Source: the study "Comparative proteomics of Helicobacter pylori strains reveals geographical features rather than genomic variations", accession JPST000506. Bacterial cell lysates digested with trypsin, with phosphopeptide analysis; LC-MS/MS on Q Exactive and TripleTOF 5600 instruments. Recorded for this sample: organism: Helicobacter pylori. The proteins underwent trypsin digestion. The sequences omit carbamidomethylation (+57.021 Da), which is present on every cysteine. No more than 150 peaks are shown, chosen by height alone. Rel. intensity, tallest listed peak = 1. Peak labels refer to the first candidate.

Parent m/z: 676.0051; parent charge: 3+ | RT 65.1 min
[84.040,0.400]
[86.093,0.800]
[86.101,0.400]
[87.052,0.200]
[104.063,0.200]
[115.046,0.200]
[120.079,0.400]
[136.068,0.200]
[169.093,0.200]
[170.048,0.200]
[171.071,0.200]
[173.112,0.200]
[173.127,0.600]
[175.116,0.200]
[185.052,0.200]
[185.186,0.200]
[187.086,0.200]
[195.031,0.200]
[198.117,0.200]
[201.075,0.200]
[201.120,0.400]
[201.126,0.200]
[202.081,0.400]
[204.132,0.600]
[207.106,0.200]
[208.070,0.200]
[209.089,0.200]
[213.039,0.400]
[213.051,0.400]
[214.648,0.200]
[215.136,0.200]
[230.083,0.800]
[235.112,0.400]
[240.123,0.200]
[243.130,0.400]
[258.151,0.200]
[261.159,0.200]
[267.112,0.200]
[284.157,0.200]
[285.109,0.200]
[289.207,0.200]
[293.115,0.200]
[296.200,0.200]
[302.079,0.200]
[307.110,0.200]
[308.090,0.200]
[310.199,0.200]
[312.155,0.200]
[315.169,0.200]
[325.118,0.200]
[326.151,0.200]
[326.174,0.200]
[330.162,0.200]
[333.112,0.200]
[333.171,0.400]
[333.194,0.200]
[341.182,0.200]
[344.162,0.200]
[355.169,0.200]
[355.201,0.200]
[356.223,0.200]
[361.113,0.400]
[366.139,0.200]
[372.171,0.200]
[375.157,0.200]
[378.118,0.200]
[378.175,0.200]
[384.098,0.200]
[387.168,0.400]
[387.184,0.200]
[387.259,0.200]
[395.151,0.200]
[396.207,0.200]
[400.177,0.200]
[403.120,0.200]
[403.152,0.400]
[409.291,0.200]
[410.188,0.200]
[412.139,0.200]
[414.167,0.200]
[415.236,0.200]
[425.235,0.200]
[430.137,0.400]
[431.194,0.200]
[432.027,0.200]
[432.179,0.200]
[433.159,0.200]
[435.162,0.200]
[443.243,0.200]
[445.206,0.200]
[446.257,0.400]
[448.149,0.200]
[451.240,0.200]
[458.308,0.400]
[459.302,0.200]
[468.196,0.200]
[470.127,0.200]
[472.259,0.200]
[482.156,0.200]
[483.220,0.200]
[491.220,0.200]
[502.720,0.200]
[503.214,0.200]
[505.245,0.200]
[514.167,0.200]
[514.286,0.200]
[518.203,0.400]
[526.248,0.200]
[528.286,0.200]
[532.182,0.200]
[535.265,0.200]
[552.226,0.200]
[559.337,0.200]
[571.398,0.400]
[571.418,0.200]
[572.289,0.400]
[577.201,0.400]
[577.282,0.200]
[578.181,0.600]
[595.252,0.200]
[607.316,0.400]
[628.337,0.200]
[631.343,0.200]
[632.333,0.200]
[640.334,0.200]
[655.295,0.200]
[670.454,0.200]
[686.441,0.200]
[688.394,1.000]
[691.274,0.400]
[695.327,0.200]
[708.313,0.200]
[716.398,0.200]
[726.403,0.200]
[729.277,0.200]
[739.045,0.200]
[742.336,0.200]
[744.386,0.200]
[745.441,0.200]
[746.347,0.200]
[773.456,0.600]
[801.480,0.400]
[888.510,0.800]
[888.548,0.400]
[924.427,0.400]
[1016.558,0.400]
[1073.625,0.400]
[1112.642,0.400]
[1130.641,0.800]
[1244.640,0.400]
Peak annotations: 688.394 = y6, 86.093 = immonium L/I, 888.510 = y8, 204.132 = y2, 578.181 = b5-NH3, 120.079 = immonium F, 202.081 = a2, 213.051 = b2-NH3, 333.171 = y3, 361.113 = b3, 430.137 = b4-H2O, 446.257 = y4, 577.201 = b5-H2O, 607.316 = y13-H2O^2, 691.274 = b6-NH3, 801.480 = y7, 1016.558 = y10, 312.155 = internal-SLE-H2O, 315.169 = y3-H2O, 330.162 = internal-SLE, 448.149 = b4, 528.286 = y11-H2O^2, 559.337 = y5, 716.398 = y15^2
Candidates, best first: {"DNMSFISTGGGASLELLEGK": "fairly high"}
Molecular formula: C86H140N22O32S | Share of listed intensity explained: 25% | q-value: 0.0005 | Protein match: Phosphoglycerate kinase (pgk, P56154)